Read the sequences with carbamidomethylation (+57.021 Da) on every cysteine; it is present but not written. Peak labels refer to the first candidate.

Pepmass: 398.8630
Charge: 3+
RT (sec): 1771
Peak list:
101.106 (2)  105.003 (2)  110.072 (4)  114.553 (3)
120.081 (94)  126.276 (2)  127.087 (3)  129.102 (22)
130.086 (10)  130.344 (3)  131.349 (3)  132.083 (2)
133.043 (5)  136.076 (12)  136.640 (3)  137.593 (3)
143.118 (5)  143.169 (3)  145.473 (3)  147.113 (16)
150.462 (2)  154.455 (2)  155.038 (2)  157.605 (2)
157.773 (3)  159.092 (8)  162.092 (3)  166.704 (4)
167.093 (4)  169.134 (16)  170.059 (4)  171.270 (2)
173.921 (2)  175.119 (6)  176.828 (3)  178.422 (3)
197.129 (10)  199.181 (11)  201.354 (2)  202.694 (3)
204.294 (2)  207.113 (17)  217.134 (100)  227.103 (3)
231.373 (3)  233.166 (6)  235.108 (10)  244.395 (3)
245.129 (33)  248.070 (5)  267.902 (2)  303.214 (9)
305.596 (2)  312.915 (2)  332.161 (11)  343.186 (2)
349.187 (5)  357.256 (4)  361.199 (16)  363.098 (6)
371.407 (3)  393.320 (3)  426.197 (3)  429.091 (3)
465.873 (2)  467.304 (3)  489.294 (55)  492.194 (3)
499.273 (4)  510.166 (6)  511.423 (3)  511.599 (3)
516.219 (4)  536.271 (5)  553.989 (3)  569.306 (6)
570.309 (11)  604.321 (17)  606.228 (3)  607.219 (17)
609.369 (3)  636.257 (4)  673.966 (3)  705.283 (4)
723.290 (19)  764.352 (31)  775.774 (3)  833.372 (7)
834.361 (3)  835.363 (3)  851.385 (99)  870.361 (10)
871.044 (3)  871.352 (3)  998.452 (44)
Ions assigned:
- 147.113: y1 +K
- 303.214: y2 +R
- 489.294: y3 +W
- 604.321: y4 +D
- 764.352: y5 +C
- 851.385: y6 +S
- 426.197: y6^2
- 998.452: y7 +F
- 197.129: b2 +VP
- 129.102: y1-18
- 130.086: y1-17
- 833.372: y6-18
- 834.361: y6-17
- 516.219: b8-17^2
- 169.134: a2
- 207.113: int(FS-28)
- 217.134: int(PF-28)
- 235.108: int(FS)
- 245.129: int(PF)
- 248.070: int(SC)
- 332.161: int(PFS)
- 343.186: int(WR)
- 363.098: int(SCD)
- 492.194: int(PFSC)
- 510.166: int(FSCD)
- 607.219: int(PFSCD)
- 101.106: immonium K
- 120.081: immonium F
- 133.043: immonium C(cam)
- 159.092: immonium W
ID: VPFSCDWRK
Chance of being right: 0.99
PTMs: only the fixed ones
Molecular formula: C54H79N15O14S
Precursor error: +1.7 ppm
Share of listed intensity explained: 72%
Protein match: Cathepsin W (CTSW, P56202)
Residues: 128-136
Organism: Homo sapiens
Measured neutral mass: 1193.567 Da

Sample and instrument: Taxon: Homo sapiens. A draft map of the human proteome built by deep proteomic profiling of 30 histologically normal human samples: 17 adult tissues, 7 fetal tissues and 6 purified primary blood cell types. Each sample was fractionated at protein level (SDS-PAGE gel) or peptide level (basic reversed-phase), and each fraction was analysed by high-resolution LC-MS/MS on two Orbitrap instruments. Experimental condition: clinical group: histologically normal; time: adult; material: natural killer cells; extract: SDS-PAGE gel protein fractionation; method: gel fractionation, LTQ Orbitrap Velos; fraction: 04. The fragmentation method was HCD.